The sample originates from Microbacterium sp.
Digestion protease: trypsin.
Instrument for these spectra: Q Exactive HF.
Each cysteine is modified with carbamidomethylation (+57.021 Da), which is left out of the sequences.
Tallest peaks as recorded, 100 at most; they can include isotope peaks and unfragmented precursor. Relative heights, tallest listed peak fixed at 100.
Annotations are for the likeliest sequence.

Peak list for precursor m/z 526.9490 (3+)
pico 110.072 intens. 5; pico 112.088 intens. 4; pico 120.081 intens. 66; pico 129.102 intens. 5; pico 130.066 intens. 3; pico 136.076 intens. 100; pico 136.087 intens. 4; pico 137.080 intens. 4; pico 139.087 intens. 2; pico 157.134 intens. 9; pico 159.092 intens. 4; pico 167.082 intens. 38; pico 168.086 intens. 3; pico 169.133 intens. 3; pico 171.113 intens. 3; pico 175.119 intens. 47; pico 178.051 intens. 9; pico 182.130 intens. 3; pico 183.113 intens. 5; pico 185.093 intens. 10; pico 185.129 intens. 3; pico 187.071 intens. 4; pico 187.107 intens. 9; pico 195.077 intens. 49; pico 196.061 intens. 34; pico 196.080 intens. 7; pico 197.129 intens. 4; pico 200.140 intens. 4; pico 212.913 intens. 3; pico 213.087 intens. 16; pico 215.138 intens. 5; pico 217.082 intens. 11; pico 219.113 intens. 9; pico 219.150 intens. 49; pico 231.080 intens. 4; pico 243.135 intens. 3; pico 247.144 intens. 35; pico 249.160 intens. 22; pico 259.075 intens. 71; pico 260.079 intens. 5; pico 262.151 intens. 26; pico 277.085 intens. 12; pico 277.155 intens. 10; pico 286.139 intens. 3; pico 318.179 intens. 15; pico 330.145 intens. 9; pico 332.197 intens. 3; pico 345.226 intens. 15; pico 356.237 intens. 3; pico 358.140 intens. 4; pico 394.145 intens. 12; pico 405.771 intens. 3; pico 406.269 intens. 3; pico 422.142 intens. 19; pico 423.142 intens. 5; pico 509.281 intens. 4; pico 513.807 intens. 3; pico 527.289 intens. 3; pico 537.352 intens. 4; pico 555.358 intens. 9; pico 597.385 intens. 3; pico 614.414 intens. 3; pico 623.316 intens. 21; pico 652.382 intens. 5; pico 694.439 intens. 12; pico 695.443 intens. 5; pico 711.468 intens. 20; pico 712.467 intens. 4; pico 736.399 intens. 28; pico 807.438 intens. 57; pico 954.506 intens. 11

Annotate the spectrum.
- 112.088: immonium R-NH3
- 136.076: immonium Y
- 137.080: immonium Y M+1
- 175.119: y1
- 213.087: b2-CH4SO
- 259.075: b2-H2O
- 260.079: b2-H2O M+1
- 277.085: b2
- 356.237: y6 2+
- 405.771: y7 2+
- 406.269: y7 2+ M+1
- 422.142: b3-H2O
- 423.142: b3-H2O M+1
- 513.807: y9 2+
- 537.352: int(PGLLR)
- 597.385: y5-NH3
- 614.414: y5
- 694.439: y6-NH3
- 695.443: y6-NH3 M+1
- 711.468: y6
- 712.467: y6 M+1

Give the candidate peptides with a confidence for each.
- EM[Oxidation]YLTDVPGLLRR, 99%

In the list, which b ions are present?
b2.

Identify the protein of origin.
Bifunctional protein GlmU (glmU, A0AAD3ZY69, Microbacterium maritypicum), residues 202 to 214.